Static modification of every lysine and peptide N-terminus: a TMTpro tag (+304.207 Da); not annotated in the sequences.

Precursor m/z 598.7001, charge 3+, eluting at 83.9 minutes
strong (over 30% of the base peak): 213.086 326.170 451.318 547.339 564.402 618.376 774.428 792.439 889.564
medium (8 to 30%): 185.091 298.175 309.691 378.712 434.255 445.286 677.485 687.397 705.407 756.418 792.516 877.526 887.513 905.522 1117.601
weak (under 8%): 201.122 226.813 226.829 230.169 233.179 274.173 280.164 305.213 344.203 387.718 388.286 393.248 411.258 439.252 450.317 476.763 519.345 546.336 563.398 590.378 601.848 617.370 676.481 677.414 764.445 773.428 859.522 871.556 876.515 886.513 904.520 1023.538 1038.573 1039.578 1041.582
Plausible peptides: {"EIASSLPDILK": 0.99}
Chemical formula: C69[13C]14H142N14[15N]4O24; Theoretical neutral mass: 1793.0795 Da; Precursor error: -0.6 ppm; Share of listed intensity explained: 87%; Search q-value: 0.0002; Source protein: Fused isobutyryl-CoA mutase (icmF, Q6MLZ8); Protein positions: 274-284; Residues the ladder does not order: none
Peak assignments: 185.091 is int(PD-28), 201.122 is int(SL), 213.086 is int(PD), 280.164 is int(SLP-18), 298.175 is int(SLP), 305.213 is whole tag, 326.170 is int(LPD), 434.255 is b1, 439.252 is int(LPDI), 445.286 is y5^2+, 451.318 is y1, 519.345 is a2, 547.339 is b2, 564.402 is y2, 590.378 is a3, 618.376 is b3, 677.414 is a4, 677.485 is y3, 687.397 is b4-18, 705.407 is b4, 764.445 is a5, 774.428 is b5-18, 792.439 is b5, 792.516 is y4, 871.556 is y5-18, 877.526 is a6, 887.513 is b6-18, 889.564 is y5, 905.522 is b6, 1117.601 is b8

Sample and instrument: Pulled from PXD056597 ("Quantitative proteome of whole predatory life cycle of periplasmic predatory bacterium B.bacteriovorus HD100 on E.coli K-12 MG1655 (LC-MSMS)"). Source organism: Bdellovibrio bacteriovorus HD100. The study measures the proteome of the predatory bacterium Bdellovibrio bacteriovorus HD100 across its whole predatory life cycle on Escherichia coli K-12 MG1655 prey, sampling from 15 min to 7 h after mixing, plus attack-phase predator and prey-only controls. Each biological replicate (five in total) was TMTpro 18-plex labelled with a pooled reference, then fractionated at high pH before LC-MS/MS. Sample conditions: strain: HD100 and K-12 MG1655; material: cell pellet; genotype: wild type; medium: Ca/HEPES buffer. The protease here was trypsin. The instrument in this experiment was Orbitrap Fusion Lumos.